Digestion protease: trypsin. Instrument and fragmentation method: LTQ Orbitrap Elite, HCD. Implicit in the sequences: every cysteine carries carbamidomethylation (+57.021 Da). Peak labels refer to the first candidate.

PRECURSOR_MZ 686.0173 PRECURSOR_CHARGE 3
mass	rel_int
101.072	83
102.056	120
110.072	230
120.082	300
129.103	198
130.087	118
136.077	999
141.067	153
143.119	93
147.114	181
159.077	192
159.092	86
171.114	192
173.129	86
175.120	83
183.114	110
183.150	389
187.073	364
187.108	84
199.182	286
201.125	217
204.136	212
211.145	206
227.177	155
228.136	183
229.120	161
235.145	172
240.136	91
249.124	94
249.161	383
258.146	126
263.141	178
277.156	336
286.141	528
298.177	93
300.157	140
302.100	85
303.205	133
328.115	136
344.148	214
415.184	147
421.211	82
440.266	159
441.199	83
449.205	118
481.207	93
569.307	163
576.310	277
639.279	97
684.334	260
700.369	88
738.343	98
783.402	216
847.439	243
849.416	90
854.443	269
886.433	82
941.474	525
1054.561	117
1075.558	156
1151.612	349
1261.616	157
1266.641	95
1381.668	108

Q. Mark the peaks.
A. 102.056 is immonium E | 110.072 is immonium H | 129.103 is y(1)-H2O | 130.087 is y(1)-NH3 | 136.077 is immonium Y | 143.119 is AV-CO internal | 147.114 is y(1) | 159.077 is a(2) | 171.114 is AV internal | 173.129 is LS-CO internal | 183.114 is LS-H2O internal | 183.150 is PL-CO internal | 187.073 is b(2) | 187.108 is y(2)-NH3 | 199.182 is LL-CO internal | 201.125 is LS internal | 204.136 is y(2) | 211.145 is PL internal | 227.177 is LL internal | 229.120 is LD internal | 235.145 is VY-CO internal | 249.161 is YL-CO internal | 258.146 is a(3) | 263.141 is VY internal | 277.156 is YL internal | 286.141 is b(3) | 298.177 is PLS internal | 303.205 is y(3) | 328.115 is DDP internal | 344.148 is LDD internal | 415.184 is AVDE internal | 421.211 is a(4) | 440.266 is y(4) | 441.199 is LDDP internal | 449.205 is b(4) | 481.207 is VDEH internal | 569.307 is y(5) | 576.310 is y(11)++ | 684.334 is y(6) | 783.402 is y(7) | 854.443 is y(8) | 941.474 is y(9) | 1054.561 is y(10) | 1151.612 is y(11) | 1266.641 is y(12) | 1381.668 is y(13)

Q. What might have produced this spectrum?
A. ADVYLLDDPLSAVDEHVGK (near certain, 99%)